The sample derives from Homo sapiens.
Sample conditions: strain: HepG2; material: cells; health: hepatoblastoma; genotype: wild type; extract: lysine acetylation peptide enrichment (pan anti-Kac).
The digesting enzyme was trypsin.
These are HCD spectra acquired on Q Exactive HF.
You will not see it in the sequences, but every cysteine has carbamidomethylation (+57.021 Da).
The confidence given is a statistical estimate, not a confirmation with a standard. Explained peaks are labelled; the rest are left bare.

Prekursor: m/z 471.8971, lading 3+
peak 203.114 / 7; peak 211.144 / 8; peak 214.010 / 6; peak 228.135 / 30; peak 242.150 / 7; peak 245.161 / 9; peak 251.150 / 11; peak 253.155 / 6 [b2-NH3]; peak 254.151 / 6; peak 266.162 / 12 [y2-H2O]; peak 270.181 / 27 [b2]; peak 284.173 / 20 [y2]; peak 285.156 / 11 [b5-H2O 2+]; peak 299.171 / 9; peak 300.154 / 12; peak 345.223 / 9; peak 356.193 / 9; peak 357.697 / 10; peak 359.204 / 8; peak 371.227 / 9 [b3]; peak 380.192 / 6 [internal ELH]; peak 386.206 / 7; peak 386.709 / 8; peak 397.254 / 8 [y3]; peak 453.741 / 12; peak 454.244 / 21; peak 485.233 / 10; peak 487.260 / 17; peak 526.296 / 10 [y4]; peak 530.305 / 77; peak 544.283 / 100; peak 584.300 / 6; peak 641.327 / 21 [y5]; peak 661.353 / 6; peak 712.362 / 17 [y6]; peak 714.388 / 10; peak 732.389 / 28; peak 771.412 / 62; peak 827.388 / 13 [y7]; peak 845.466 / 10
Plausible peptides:
  VK[Acetyl]TSEDADELHK 0.85
Mods: acetylation on K2; Formula: C59H96N16O24; Calculated mass: 1412.6783 Da; Mass error: -6.3 ppm; Intensity explained: 24%; Bonds covered: 8 of 11; Protein match: Nuclear pore complex protein Nup50 (NUP50, Q9UKX7); Neutral mass: 1412.669 Da